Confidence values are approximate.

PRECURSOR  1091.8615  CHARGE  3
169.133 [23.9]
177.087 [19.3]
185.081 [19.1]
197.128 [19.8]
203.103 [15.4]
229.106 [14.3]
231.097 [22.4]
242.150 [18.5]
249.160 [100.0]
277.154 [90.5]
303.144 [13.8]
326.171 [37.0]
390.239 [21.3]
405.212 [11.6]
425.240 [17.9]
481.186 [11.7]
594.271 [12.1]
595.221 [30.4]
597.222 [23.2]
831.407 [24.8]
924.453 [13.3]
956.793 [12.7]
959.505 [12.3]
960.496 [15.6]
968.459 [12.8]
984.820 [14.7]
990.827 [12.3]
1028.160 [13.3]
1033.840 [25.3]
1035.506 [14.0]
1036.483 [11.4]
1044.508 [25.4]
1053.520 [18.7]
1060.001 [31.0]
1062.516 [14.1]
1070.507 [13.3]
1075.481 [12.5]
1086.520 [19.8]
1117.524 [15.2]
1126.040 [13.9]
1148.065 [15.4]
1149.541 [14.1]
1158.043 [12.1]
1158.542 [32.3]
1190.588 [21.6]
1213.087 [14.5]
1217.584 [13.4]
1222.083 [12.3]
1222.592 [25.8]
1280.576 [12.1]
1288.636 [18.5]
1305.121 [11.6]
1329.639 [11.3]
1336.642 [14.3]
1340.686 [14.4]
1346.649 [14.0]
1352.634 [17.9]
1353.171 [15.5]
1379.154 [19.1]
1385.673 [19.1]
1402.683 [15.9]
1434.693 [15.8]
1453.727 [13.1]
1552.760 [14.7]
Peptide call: LYLQM(ox)WEHYAAGNKPDHMIKPVEVTESA, 0.90
Chemical formula: C147H221N37O44S2
Theoretical neutral mass: 3272.5635 Da
Mass error: -0.2 ppm
Intensity explained: 43%
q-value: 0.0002
Source protein: UDP-N-acetylglucosamine--peptide N-acetylglucosaminyltransferase 110 kDa subunit (OGT, O15294)
Residues: 1019-1046
Marked peaks: a2 (249.160), b2 (277.154), int. PVE (326.171), b19^2+ M+1 (1158.542), b20^2+ M+1 (1222.592), y8 (831.407), b3 (390.239), y2 (177.087), b8-CH4SO (1053.520), int. PVEV (425.240), b8 (1117.524), y14 (1552.760), b20-H2O^2+ (1213.087), y12 (1340.686), y9 (959.505), b20^2+ (1222.083), int. PDHMI (594.271), b9 (1280.576), b19^2+ (1158.043), int. PDHM (481.186), y23^2+ (1305.121), int. YLQ (405.212)

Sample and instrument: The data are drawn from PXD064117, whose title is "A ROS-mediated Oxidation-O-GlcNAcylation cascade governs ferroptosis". Species of origin: Homo sapiens. Proteins were proteolysed with trypsin. The spectra come from Orbitrap Fusion Lumos, and fragmentation was by HCD.